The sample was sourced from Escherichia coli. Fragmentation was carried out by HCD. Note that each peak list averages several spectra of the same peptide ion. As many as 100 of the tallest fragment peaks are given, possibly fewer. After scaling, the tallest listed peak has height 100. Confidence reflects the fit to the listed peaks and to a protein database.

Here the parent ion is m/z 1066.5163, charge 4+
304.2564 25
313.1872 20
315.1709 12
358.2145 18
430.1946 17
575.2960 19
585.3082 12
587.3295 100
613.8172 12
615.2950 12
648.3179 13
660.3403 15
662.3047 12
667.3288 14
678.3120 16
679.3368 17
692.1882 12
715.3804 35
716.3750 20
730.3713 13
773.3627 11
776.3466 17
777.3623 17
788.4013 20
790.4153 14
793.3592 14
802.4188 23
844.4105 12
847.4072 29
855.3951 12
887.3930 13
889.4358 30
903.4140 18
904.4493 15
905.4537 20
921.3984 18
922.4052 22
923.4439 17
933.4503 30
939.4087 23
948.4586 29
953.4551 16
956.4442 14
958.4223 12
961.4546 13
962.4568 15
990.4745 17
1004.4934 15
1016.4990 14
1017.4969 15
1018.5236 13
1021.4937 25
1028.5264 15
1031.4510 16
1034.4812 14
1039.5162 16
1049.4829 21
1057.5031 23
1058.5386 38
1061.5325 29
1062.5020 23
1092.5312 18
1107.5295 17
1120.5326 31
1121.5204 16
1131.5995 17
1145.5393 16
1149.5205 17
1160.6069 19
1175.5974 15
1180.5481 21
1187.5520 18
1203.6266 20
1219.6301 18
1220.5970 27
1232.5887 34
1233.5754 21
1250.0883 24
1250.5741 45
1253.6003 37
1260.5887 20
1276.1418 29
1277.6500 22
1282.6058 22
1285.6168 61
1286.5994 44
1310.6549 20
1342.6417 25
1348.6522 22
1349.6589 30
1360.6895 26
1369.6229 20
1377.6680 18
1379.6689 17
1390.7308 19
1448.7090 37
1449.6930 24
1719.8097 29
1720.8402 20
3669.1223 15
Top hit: AM(ox)FEETTLSLNDLVLPIFVEEEIDDYKAVEAM(ox)PGVM(ox)R
Est. probability: 0.90
Competing matches: -
Modified residues: oxidation on M2, oxidation on M32 and oxidation on M36; Molecular formula: C188H296N42O64S3; Calculated mass: 4262.0361 Da; Matched intensity: 20%; Taxon: Escherichia coli; Order not shown by the fragments: A1-L8, S9-N11, D12-L15, P16-I17, F18-V19, E21-Y26, A31-M32, P33-R37
Ion assignments: 575.30 [y5+] | 793.36 [y7+] | 922.41 [y8+] | 1021.49 [y9+] | 1092.53 [y10+] | 1220.60 [y11+] | 662.30 [y17+++] | 1057.50 [y18++] | 1180.55 [y20++] | 1285.62 [y22++] | 939.41 [b8+] | 1253.60 [b11+] | 776.35 [y7-NH3+] | 1004.49 [y9-NH3+] | 1028.53 [y10-CH4SO+] | 1203.63 [y11-NH3+] | 855.40 [y15-NH3++] | 921.40 [b8-H2O+] | 962.46 [b9-CH4SO+] | 1121.52 [b10-H2O+]